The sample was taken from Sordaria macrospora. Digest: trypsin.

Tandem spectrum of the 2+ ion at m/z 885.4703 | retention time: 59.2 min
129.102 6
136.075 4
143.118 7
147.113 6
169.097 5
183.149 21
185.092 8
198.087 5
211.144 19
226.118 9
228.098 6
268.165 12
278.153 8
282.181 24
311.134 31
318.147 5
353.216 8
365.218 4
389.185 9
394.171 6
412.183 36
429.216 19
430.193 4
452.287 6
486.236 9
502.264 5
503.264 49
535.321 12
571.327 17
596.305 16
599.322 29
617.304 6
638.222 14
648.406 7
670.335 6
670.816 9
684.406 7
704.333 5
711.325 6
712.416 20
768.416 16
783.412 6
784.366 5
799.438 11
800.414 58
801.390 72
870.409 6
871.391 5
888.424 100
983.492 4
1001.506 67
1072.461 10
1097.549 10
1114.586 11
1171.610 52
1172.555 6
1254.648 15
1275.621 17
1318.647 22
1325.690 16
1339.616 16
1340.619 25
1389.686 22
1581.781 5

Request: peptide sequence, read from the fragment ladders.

The neutral mass calculated from the precursor m/z 885.4703 and charge 2+ is 1768.926 Da.

y series, reading in from the C-terminus, initial value water plus a proton (19.018):
y1 147.113: +128.095 = K
y2 278.153: +131.040 = M
y4 503.264: +225.111 = a gap that fits P + Q (order open)
y5 617.304: +114.040 = N
y6 704.333: +87.029 = S
y7 801.390: +97.057 = P
y8 888.424: +87.034 = S
y9 1001.506: +113.082 = L/I
y10 1114.586: +113.080 = L/I
y11 1171.610: +57.024 = G
y12 1318.647: +147.037 = M(+15.99)
y13 1389.686: +71.039 = A
Intact peptide (MH+) less the final y ion: 380.25 = a gap, not read here

The b series goes from the N-terminus, and its starting value is a proton (1.007):
b? 268.165: +267.158 = a gap, not read here
b? 452.287: +184.122 = a gap that fits A + L/I (order open)
b? 599.322: +147.035 = M(+15.99)

Across the two ladders, b 268.165 to the complement of y 1389.686: 113.09 = L/I

Reading, N- to C-terminus: [gap 267.158]LAM(+15.99)GLLSPSN[gap 225.111]MK (unresolved stretches are given as masses). L = Leu or Ile.

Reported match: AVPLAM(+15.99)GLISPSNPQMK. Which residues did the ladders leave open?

267.158 = AVP (calculated 267.158)
225.111 = PQ (calculated 225.111)
Whole peptide: calculated 1768.922 Da, measured 1768.926.

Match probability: 99%
Ions assigned: y1 147.113, y2 278.153, y4 503.264, y5 617.304, y6 704.333, y7 801.390, y8 888.424, y9 1001.506, y10 1114.586, y11 1171.610, y12 1318.647, y13 1389.686, y15 2+ 800.414, b3 268.165, b5 452.287, b6 599.322, y1-H2O 129.102, y3-NH3 389.185, y4-NH3 486.236, y7-NH3 784.366, y8-H2O 870.409, y8-NH3 871.391, y9-H2O 983.492, y12-CH4SO 1254.648, y13-CH4SO 1325.690, y15-CH4SO 2+ 768.416, b6-CH4SO 535.321, a2 143.118, a6 571.327, internal-PL-CO 183.149, internal-SP 185.092, internal-PL 211.144, internal-PQ 226.118, internal-PLA 282.181, internal-M(+15.99)GL 318.147, internal-PLAM(+15.99) 429.216